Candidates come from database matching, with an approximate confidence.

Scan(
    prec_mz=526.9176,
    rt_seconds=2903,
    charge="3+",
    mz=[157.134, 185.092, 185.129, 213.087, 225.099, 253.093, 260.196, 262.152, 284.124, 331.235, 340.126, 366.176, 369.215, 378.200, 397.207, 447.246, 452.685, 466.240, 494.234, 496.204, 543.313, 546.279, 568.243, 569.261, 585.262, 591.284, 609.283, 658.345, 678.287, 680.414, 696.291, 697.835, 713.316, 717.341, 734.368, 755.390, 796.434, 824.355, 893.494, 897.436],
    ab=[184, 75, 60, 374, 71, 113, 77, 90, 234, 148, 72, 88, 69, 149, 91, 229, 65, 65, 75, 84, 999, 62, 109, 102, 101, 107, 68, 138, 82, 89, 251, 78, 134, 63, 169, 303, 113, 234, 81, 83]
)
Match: GALDHSDQPDPDAIK (prob. 99%)
Elemental formula: C66H103N19O26
Monoisotopic mass: 1577.7322 Da
Precursor mass error: -0.8 ppm
Specificity: one end was not made by the enzyme
Order taken from the database: G1-H5, S6-D7, P11-D12, I14-K15
Fragment ions:
* 157.134 = int AL-CO
* 185.092 = int PD-CO
* 185.129 = int AL
* 213.087 = int PD
* 225.099 = int HS
* 253.093 = int DH
* 260.196 = y2
* 284.124 = int PDA
* 331.235 = y3
* 340.126 = int DHS
* 366.176 = int LDH
* 378.200 = y7²⁺
* 397.207 = int PDAI
* 452.685 = b9-NH3²⁺
* 466.240 = a5
* 494.234 = b5
* 496.204 = int PDPDA
* 543.313 = y5
* 609.283 = int PDPDAI
* 658.345 = y6
* 678.287 = b7-H2O
* 696.291 = b7
* 717.341 = y13-NH3²⁺
* 755.390 = y7
* 824.355 = b8

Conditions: Taxonomy: Mus musculus. Protein digestion was performed with trypsin. Fragmentation by HCD; spectra measured on Orbitrap Exploris 480.